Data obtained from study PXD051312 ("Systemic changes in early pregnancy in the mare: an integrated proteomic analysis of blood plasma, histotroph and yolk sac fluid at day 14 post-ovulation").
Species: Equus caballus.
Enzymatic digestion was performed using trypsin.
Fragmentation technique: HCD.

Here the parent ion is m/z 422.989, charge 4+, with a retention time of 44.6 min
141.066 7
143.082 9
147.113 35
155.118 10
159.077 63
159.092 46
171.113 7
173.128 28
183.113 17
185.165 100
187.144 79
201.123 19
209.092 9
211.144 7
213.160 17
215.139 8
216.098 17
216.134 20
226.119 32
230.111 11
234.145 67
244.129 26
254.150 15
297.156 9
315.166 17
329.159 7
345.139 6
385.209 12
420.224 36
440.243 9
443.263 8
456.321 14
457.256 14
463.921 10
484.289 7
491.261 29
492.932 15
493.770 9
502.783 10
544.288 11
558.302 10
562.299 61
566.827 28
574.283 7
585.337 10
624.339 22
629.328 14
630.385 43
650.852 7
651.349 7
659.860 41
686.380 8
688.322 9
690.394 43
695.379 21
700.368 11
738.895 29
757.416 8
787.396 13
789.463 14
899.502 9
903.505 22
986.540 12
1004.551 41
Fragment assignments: {"y1": 147.113, "y2": 234.145, "y3": 420.224, "y4": 491.261, "y5": 562.299, "y6": 690.394, "y7": 789.463, "y8": 903.505, "y9": 1004.551, "y9(2+)": 502.783, "y10(2+)": 566.827, "y11(2+)": 624.339, "y12(2+)": 659.860, "y12(3+)": 440.243, "y13(2+)": 695.379, "y13(3+)": 463.921, "y14(2+)": 738.895, "y14(3+)": 492.932, "b2": 213.160, "y2-H2O": 216.134, "y5-H2O": 544.288, "y9-H2O": 986.540, "y9-H2O(2+)": 493.770, "y12-H2O(2+)": 650.852, "y12-NH3(2+)": 651.349, "y13-H2O(2+)": 686.380, "b8-NH3(2+)": 385.209, "a2": 185.165, "internal SA-H2O": 141.066, "internal AA": 143.082, "internal SA": 159.077, "internal LS-CO": 173.128, "internal LS-H2O": 183.113, "internal LS": 201.123, "internal TN": 216.098, "internal SAA": 230.111, "internal DK": 244.129, "internal ADK": 315.166, "internal AAW": 329.159, "internal SAAD": 345.139, "internal KTNV": 443.263, "internal KAAW": 457.256, "imm W": 159.092}
Leading candidate: VLSAADKTNVKAAWSK (prob. 99%)
Elemental formula: C75H125N21O23
Theoretical neutral mass: 1687.9257 Da
Bond coverage: 14 of 15
Observed mass: 1687.927 Da
Order not fixed by the main ion series: V1-L2